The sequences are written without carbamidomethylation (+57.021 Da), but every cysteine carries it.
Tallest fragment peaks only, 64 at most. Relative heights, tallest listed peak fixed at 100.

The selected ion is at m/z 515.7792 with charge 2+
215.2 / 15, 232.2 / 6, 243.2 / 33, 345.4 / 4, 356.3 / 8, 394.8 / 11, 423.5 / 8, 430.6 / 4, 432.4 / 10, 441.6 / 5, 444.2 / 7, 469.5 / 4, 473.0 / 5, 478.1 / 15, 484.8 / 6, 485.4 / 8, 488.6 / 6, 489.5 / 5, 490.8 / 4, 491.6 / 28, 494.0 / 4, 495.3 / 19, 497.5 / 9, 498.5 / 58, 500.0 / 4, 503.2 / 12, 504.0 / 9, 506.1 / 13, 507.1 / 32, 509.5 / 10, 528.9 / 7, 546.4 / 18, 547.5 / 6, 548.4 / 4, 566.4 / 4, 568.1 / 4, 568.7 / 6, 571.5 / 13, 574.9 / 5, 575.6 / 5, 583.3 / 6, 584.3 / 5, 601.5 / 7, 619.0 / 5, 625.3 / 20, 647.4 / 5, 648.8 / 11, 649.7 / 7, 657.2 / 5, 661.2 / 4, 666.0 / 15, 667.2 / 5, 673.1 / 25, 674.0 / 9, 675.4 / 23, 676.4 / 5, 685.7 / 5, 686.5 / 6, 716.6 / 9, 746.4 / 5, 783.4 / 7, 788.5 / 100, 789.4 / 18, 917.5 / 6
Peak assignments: 232.2 is y2 +GR, 345.4 is y3 +L, 432.4 is y4 +S, 546.4 is y5 +N, 675.4 is y6 +E, 788.5 is y7 +L, 394.8 is y7++, 917.5 is y8 +E, 243.2 is b2 +IE, 356.3 is b3 +L, 485.4 is b4 +E, 686.5 is b6 +NS, 215.2 is a2 or y2-NH3, 507.1 is precursor-H2O++, 547.5 is y5 13C, 676.4 is y6 13C, 789.4 is y7 13C
Best match: IELENSLGR
How sure: 99%
Close rivals: none in contention
PTMs: none
Chemical formula: C43H75N13O16
Precursor error: -1.6 ppm
Bonds covered: 7 of 8
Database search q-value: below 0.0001
Measured neutral mass: 1029.544 Da

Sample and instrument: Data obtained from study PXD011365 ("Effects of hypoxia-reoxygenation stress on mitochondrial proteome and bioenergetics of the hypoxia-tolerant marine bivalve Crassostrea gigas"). The sample is from Magallana gigas. Experimental condition: material: gill mitochondria; extract: phosphoprotein-enriched mitochondrial proteins. Cleavage enzyme: trypsin. Note that fragmentation was by CID. Fragments were measured at unit resolution, so match them within 0.5 m/z.